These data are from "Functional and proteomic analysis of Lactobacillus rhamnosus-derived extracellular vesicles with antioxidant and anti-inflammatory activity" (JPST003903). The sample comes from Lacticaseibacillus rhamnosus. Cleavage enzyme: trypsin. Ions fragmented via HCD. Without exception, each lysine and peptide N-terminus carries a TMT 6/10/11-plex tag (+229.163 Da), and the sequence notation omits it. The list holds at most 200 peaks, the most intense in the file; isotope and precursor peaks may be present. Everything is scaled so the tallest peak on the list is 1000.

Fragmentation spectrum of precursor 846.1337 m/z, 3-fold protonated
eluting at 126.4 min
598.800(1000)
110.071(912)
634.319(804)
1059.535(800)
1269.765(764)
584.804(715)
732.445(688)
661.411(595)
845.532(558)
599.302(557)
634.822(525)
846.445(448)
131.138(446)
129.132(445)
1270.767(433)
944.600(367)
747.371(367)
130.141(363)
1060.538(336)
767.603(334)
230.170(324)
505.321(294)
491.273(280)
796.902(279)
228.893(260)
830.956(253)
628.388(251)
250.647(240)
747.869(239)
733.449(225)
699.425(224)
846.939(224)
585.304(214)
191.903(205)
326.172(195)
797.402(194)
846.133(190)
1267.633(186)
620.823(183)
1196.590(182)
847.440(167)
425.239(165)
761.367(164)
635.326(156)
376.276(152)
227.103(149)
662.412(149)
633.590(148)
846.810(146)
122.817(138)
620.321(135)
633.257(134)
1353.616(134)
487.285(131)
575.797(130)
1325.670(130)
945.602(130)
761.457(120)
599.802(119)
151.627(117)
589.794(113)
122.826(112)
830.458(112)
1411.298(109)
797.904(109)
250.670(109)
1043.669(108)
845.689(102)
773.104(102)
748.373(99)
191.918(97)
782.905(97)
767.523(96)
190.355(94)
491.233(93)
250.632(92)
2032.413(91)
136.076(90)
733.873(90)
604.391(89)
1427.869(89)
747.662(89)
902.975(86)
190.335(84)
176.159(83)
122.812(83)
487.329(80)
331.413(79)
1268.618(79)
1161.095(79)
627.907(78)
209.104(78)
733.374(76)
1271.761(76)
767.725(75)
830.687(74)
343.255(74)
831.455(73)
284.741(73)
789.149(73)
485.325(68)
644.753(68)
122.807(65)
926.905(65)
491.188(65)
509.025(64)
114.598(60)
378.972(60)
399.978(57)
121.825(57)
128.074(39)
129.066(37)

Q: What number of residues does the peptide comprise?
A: It has 21 residues.

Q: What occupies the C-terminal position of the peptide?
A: That is lysine (K).

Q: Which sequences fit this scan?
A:
- IAVDAMGGDHAPEVVIAGVEK - confident

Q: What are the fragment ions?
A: 376.276 = y1+ | 505.321 = y2+ | 604.391 = y3+ | 661.411 = y4+ | 732.445 = y5+ | 944.600 = y7+ | 1043.669 = y8+ | 1269.765 = y10+ | 343.255 = b1+ | 628.388 = b4+ | 699.425 = b5+ | 830.458 = b6+ | 1059.535 = b9+ | 1196.590 = b10+ | 598.800 = b10++ | 1267.633 = b11+ | 634.319 = b11++ | 747.371 = b13++ | 796.902 = b14++ | 902.975 = b16++ | 589.794 = b10-H2O++ | 846.133 = parent+++ | 129.066 = internal AG | 209.104 = internal HA | 227.103 = internal PE | 326.172 = internal PEV | 425.239 = internal PEVV | 110.071 = imm. H | 230.170 = intact tag | 129.132 = reporter | 130.141 = reporter | 131.138 = reporter | 599.302 = b10++ isotope | 599.802 = b10++ 2nd isotope | 634.822 = b11++ isotope | 635.326 = b11++ 2nd isotope | 662.412 = y4+ isotope | 733.449 = y5+ isotope | 747.869 = b13++ isotope | 748.373 = b13++ 2nd isotope | 797.402 = b14++ isotope | 797.904 = b14++ 2nd isotope | 831.455 = b6+ isotope | 945.602 = y7+ isotope | 1060.538 = b9+ isotope | 1270.767 = y10+ isotope | 1271.761 = y10+ 2nd isotope